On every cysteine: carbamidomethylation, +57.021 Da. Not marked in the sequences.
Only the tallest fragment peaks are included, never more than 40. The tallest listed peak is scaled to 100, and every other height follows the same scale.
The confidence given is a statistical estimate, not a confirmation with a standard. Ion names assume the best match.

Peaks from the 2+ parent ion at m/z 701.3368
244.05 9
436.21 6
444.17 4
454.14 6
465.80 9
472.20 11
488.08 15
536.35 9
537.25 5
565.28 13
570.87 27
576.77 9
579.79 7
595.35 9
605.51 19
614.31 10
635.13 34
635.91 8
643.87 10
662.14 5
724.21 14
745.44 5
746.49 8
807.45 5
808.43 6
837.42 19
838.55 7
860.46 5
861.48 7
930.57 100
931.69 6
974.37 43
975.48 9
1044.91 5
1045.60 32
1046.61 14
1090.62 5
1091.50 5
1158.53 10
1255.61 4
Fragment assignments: y8 = 974.37, y11-H2O^2+ = 635.13, y9 = 1045.60, y10-H2O^2+ = 570.87, y7 = 837.42, y8^2+ = 488.08, y9 M+1 = 1046.61, y6 = 724.21, b5 = 565.28, y11^2+ = 643.87, y10 = 1158.53, y5 = 595.35, b2 = 244.05, y8 M+1 = 975.48, y7 M+1 = 838.55, y10^2+ = 579.79, b7 = 807.45, b11 = 1255.61
Sequence: DQIAHIESTMEK, 0.99
Modifications: none; Elemental formula: C58H96N16O22S; Monoisotopic mass: 1400.6606 Da; Precursor mass error: -1.1 ppm; Matched intensity: 53%; Cleavages seen: 8 of 11; Source protein: UvrABC system protein C (uvrC, P14951); Taxon: Bacillus subtilis; Residues whose order the peaks leave open: S8-E11

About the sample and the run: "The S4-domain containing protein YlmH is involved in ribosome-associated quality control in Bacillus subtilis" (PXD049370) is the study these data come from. The sample was taken from Bacillus subtilis subsp. subtilis str. 168. FLAG-tagged protein pulled down with anti-FLAG M2 beads from LB-grown cells, SDS-PAGE, in-gel trypsin digestion, C18 cleanup; Easy-nLC 1200, 50 cm C18 column, 60 min gradient, Q Exactive Plus, HCD, label-free. Experimental condition: strain: 168; material: cells; medium: LB; extract: anti-FLAG affinity pull-down, in-gel tryptic digest. Enzyme: trypsin. These spectra were measured on Q Exactive Plus. Low-resolution MS/MS; allow 0.5 m/z on fragment masses.